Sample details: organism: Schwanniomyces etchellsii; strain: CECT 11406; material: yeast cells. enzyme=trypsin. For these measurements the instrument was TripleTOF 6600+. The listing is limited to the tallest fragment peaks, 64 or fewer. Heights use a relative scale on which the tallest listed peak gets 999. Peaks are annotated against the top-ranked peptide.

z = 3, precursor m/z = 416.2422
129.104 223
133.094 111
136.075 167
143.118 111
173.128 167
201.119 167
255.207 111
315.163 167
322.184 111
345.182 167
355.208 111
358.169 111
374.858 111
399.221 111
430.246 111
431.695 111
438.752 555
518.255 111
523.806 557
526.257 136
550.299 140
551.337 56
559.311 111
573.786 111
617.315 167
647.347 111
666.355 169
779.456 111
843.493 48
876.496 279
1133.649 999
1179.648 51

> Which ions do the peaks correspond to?
173.128 [a2]; 322.184 [y2]; 430.246 [y7-NH3²⁺]; 438.752 [y7²⁺]; 523.806 [y9²⁺]; 551.337 [y4]; 666.355 [y5]; 779.456 [y6]; 876.496 [y7]; 1133.649 [y10]

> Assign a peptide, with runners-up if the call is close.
{"LSGLPIDKTFR": "99%"}

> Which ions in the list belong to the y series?
y2, y4, y5, y6, y7, y9 and y10.

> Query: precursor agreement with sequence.
m/z (calc) = 416.2433; error = -2.7 ppm.

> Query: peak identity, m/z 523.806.
The signal at m/z 523.806 is annotated y9²⁺: the last 9 residues (GLPIDKTFR), charge 2+.